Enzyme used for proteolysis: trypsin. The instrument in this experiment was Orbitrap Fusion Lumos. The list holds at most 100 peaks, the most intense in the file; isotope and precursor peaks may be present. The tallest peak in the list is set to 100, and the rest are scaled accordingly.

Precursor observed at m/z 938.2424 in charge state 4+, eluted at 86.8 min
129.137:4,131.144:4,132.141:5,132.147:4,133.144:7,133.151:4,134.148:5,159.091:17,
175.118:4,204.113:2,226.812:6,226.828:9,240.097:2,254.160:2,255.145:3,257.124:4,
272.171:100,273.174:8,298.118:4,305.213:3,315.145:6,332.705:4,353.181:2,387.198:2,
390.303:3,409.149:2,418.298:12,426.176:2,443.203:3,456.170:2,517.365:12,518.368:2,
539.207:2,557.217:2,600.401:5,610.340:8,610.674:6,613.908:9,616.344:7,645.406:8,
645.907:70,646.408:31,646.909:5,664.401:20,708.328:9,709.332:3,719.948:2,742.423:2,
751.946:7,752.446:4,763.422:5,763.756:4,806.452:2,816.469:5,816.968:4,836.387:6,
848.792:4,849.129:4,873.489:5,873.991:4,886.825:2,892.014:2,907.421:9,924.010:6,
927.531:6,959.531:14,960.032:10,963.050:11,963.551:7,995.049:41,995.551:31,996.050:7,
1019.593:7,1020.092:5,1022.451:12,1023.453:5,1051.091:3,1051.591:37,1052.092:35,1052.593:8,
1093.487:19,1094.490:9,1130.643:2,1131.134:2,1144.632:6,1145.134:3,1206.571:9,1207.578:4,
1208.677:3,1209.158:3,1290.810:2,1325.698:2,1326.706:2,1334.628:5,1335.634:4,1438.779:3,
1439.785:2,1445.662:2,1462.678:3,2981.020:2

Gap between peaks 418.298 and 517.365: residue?
The difference is 99.067, which corresponds to valine (V), residue mass 99.068.

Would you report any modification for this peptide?
Yes. Modification list: a TMTpro tag on the N-terminus, oxidation on M3 and a TMTpro tag on K6.

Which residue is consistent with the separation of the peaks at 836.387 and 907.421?
A difference of 71.034 is observed; it matches alanine (A), residue mass 71.037.

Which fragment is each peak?
175.118 y1 +R, 272.171 y2 +P, 387.198 y3 +D, 708.328 y6 +SSF, 836.387 y7 +Q, 907.421 y8 +A, 1022.451 y9 +D, 1093.487 y10 +A, 1206.571 y11 +L, 1334.628 y12 +Q, 1462.678 y13 +Q, 418.298 b1 +(+304.21)-I, 517.365 b2 +V, 664.401 b3 +M(+15.99), 1290.810 b6 +PPK(+304.21), 645.907 b6^2, 751.946 b8^2 +PD, 816.469 b9^2 +E, 873.489 b10^2 +N, 924.010 b11^2 +T, 959.531 b12^2 +A, 995.049 b13^2 +A, 1051.591 b14^2 +L, 1144.632 b15^2 +W, 254.160 y2-H2O, 255.145 y2-NH3, 1445.662 y13-NH3, 600.401 b3-CH4SO, 390.303 a1, 257.124 int. QQ, 315.145 int. WQ, 443.203 int. WQQ, 456.170 int. PDEN, 557.217 int. PDENT, 159.091 immonium W, 305.213 intact tag, 129.137 reporter ion, 131.144 reporter ion, 132.141 reporter ion, 132.147 reporter ion, 133.144 reporter ion, 133.151 reporter ion, 134.148 reporter ion, 273.174 y2 iso1, 518.368 b2 iso1, 646.408 b6^2 iso1, 646.909 b6^2 iso2, 709.332 y6 iso1, 752.446 b8^2 iso1, 816.968 b9^2 iso1, 873.991 b10^2 iso1, 960.032 b12^2 iso1, 995.551 b13^2 iso1, 996.050 b13^2 iso2, 1023.453 y9 iso1, 1052.092 b14^2 iso1, 1052.593 b14^2 iso2, 1094.490 y10 iso1, 1145.134 b15^2 iso1, 1207.578 y11 iso1, 1335.634 y12 iso1

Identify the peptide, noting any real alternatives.
(+304.21)-IVM(+15.99)PPK(+304.21)PDENTAALWQQLADAQSSFDPR (99%)

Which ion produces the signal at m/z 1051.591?
It is b14^2 at m/z 1051.591: the first 14 residues (IVMPPKPDENTAAL), charge 2+.

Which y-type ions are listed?
y1, y2, y3, y6, y7, y8, y9, y10, y11, y12 and y13.

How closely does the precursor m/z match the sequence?
We calculate m/z 938.2418, so the error is +0.7 ppm.